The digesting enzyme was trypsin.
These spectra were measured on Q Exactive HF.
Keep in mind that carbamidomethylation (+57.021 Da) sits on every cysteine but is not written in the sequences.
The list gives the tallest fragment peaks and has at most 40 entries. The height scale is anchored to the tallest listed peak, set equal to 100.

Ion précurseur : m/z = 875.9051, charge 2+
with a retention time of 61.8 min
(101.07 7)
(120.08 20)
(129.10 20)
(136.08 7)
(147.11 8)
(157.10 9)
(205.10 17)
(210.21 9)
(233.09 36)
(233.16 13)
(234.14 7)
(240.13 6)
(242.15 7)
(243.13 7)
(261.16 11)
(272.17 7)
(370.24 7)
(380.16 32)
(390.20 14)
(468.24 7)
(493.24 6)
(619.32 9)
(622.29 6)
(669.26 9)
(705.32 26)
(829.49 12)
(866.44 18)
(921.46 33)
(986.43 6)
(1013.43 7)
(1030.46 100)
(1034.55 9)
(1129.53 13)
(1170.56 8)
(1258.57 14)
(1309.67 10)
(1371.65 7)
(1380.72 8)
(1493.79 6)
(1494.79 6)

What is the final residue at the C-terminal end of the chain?
K, that is, lysine.

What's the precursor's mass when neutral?
(m/z − 1.00728) × 2 = 1749.796 Da.

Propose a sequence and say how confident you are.
TMFIEVPNNPMDQSK (0.90)

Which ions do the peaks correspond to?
[(101.07, "immonium Q"), (120.08, "immonium F"), (129.10, "y1-H2O"), (147.11, "y1"), (205.10, "a2"), (233.09, "b2"), (233.16, "int FI-CO"), (234.14, "y2"), (243.13, "int IE"), (261.16, "int FI"), (380.16, "b3"), (390.20, "int FIE"), (493.24, "b4"), (622.29, "b5"), (669.26, "int PNNPMD"), (705.32, "y6"), (1013.43, "y9-NH3"), (1030.46, "y9"), (1129.53, "y10"), (1258.57, "y11"), (1371.65, "y12")]

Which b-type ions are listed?
b2, b3, b4 and b5.

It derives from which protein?
Probable glutamine--tRNA ligase (LOC116306845, A0A6P8J047, Actinia tenebrosa), residues 618 to 632.

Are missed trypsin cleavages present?
No site was missed.